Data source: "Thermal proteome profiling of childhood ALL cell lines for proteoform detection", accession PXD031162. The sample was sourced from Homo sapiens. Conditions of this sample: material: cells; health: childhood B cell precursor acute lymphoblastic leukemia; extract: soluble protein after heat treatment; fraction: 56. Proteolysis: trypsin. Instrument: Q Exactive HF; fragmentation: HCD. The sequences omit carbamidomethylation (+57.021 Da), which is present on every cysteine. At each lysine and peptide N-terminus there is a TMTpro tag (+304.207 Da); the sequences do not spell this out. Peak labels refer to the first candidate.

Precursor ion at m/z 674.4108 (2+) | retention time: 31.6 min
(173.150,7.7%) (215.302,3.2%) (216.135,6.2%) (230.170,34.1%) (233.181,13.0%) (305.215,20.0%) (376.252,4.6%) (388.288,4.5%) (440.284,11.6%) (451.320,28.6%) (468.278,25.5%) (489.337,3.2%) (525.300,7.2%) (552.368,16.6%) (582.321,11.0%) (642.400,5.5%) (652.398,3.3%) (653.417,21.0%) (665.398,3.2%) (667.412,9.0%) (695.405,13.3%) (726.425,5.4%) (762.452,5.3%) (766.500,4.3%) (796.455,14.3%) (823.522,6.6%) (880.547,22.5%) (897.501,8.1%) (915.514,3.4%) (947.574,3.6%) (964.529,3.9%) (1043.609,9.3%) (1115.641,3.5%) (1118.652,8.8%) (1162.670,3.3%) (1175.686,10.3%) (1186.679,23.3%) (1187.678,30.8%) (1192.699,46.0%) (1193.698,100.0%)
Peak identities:
- 451.320: y1 +K
- 552.368: y2 +T
- 653.417: y3 +T
- 766.500: y4 +L
- 823.522: y5 +G
- 880.547: y6 +G
- 468.278: b1 +Y
- 525.300: b2 +G
- 582.321: b3 +G
- 695.405: b4 +L
- 796.455: b5 +T
- 897.501: b6 +T
- 440.284: a1
- 667.412: a4
- 305.215: cleaved tag
Shortlist:
- YGGLTTK (prob. 0.99)
Modified residues: only the fixed ones
Calculated mass: 1346.8055 Da
Explained intensity: 39%
Cleavages seen: 6 of 6
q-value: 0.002
Protein: Programmed cell death 6-interacting protein (PDCD6IP, Q8WUM4)
Taxon: Homo sapiens
Peptide ends: one end was not made by the enzyme